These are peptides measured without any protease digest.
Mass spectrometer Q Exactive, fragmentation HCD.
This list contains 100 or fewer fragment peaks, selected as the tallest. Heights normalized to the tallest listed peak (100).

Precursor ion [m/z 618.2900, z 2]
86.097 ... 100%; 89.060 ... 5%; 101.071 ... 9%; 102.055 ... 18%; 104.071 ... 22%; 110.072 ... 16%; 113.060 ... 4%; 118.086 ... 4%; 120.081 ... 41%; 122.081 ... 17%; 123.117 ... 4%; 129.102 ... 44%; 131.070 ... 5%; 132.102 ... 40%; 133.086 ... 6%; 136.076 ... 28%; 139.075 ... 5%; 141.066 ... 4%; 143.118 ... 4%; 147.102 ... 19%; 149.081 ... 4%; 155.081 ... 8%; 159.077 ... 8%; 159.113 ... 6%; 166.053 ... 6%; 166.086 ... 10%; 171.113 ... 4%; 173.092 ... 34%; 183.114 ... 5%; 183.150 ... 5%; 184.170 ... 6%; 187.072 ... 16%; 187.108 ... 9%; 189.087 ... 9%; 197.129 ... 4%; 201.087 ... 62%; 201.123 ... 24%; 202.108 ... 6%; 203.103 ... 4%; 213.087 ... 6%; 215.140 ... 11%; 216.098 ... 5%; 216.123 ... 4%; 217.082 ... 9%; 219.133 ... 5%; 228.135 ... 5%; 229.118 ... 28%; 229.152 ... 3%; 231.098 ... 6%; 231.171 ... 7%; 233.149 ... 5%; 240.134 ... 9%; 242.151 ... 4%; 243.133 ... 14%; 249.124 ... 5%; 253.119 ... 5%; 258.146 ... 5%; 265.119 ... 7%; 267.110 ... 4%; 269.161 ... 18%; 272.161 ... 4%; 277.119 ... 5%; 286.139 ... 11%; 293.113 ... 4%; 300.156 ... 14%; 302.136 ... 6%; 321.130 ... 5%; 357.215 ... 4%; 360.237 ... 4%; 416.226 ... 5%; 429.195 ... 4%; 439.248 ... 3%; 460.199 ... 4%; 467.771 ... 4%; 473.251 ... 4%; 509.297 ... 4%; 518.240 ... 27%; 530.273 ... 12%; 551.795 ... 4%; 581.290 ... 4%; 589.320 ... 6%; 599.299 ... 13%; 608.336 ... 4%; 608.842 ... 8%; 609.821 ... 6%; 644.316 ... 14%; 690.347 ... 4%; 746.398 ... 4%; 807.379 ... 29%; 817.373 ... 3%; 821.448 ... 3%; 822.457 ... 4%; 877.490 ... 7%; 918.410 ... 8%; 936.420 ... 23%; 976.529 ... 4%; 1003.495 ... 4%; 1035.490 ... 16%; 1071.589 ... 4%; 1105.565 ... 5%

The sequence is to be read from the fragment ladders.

The neutral mass of the precursor (m/z 618.2900, 2+) is 1234.565 Da.

Starting from water plus a proton (19.018), the y series reads from the C-terminus:
y1 132.102: +113.084 = L/I
y2 269.161: +137.059 = H
y3 416.226: +147.065 = F
y4 473.251: +57.025 = G
y5 530.273: +57.022 = G
y6 644.316: +114.043 = N
y7 807.379: +163.063 = Y
y8 936.420: +129.041 = E
y9 1035.490: +99.070 = V
Step from the final y ion to the whole peptide (MH+): 200.08 = a gap that could be A + E

b series, read from the N-terminus, starting from a proton (1.007):
b2 201.087: +200.080 = a gap that could be A + E, or C + P
b3 300.156: +99.069 = V
b4 429.195: +129.039 = E

These steps get as far as {200.080}VEYNGGFHL, leaving the gaps open. L stands for leucine or isoleucine, which have the same mass.

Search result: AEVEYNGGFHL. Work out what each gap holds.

AE weighs 200.080, for the gap of 200.080.
Total: 1234.562 Da calculated, 1234.565 Da from the precursor.

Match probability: 99%
Fragment annotation: 86.097 imm. L/I | 201.087 b2 | 120.081 imm. F | 132.102 y1 | 173.092 a2 | 807.379 y7 | 229.118 internal-EV | 136.076 imm. Y | 201.123 internal-EV-CO | 936.420 y8 | 102.055 imm. E | 269.161 y2 | 110.072 imm. H | 1035.490 y9 | 644.316 y6 | 300.156 b3 | 530.273 y5 | 918.410 y8-H2O | 265.119 internal-EY-CO | 416.226 y3 | 460.199 y8-NH3++ | 293.113 internal-EY | 429.195 b4 | 272.161 a3 | 473.251 y4